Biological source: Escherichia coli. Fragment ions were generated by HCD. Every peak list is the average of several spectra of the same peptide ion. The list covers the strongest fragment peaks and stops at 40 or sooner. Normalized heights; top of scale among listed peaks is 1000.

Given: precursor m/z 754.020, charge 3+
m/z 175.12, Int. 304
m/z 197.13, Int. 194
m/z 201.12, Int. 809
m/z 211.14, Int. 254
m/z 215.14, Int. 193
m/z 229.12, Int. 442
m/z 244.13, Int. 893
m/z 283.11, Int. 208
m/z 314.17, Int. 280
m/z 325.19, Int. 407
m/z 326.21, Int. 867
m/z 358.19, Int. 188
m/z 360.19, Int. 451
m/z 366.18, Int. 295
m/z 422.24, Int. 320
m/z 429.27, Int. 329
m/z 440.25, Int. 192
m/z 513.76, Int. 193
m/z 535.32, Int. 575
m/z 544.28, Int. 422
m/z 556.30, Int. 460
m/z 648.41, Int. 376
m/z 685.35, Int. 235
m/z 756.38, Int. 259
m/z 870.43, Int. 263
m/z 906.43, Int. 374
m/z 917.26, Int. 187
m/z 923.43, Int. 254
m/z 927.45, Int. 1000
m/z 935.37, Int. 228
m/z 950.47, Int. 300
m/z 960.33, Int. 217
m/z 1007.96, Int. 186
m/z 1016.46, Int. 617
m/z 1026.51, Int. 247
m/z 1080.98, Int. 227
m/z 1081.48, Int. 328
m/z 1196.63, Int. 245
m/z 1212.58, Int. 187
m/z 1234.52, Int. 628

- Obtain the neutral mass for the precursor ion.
  That works out to 2259.038 Da: (m/z − 1.00728) × 3.

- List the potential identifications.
  VEADC[+57.0215]RATL[+31.9898]GEVGNAEHMLR
Confidence in the match: 99%

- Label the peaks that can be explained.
    927.45 y8
  201.12 a2
  1234.52 b11
  1016.46 y18(2+)
  556.30 y4
  229.12 b2
  1081.48 y19(2+) isotope
  175.12 y1
  870.43 y7
  756.38 y6
  923.43 y16(2+)
  1026.51 y9
  685.35 y5
  1080.98 y19(2+)
  513.76 y9(2+)
  1212.58 y11
  1007.96 y18-NH3(2+)

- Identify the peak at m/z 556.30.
  Identity of m/z 556.30: y4 - the last 4 residues (HMLR), charge 1+.

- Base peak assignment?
  For m/z 927.45, the assignment is y8: the last 8 residues (GNAEHMLR), charge 1+.

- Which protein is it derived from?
  Large ribosomal subunit protein uL2 (rplB, P60422), residues 184 to 203.